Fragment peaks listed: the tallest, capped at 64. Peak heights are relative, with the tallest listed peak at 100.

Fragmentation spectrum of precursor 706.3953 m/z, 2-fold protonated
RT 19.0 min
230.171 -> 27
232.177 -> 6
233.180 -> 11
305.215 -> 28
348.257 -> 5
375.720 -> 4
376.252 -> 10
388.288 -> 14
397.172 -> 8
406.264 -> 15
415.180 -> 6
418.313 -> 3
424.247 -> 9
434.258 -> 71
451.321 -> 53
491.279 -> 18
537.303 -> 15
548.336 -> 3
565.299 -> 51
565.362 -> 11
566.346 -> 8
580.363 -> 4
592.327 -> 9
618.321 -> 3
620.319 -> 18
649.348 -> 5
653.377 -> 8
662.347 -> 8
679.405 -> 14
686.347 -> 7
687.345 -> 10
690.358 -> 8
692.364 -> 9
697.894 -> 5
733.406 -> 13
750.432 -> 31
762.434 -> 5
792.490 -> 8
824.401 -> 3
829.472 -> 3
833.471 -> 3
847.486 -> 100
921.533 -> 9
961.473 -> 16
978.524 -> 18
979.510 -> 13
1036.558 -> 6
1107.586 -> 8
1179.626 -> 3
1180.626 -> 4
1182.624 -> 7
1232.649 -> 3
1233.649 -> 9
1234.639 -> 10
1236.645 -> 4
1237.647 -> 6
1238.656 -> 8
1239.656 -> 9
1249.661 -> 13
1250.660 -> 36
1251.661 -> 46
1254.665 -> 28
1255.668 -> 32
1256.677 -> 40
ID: (+304.21)-EMPPSDK(+304.21) (prob. 0.90)
Chemical formula: C49[13C]14H104N10[15N]4O19S | Matched intensity: 46% | Backbone bonds with an ion: 6 of 6 | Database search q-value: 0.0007 | Species: Homo sapiens | Neutral mass: 1410.776 Da
Peak assignments: tag ion (305.215); y(4)++ (375.720); internal PPSD (397.172); a(1) (406.264); y(5)++ (424.247); b(1) (434.258); y(1) (451.321); a(2) (537.303); y(2)-H2O (548.336); b(2) (565.299); y(2) (566.346); y(3) (653.377); b(3) (662.347); y(4)-NH3 (733.406); y(4) (750.432); y(5)-H2O (829.472); y(5) (847.486); y(6) (978.524)
Likely also present: (+304.21)-ADELNNK(+304.21) (2+, m/z 706.41): b(2) (491.279); y(2) (565.362); b(3) (620.319); y(3) (679.405); y(4) (792.490); y(5) (921.533); y(6) (1036.558)

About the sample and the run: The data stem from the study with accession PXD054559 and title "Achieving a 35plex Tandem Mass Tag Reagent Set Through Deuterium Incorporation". Organism(s): Homo sapiens. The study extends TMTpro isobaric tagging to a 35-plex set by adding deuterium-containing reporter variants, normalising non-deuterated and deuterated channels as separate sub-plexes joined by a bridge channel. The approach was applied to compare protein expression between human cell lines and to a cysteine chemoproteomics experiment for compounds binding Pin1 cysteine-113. Sample details: material: cells. For digestion, trypsin was used. The technique used to fragment the peptides was HCD.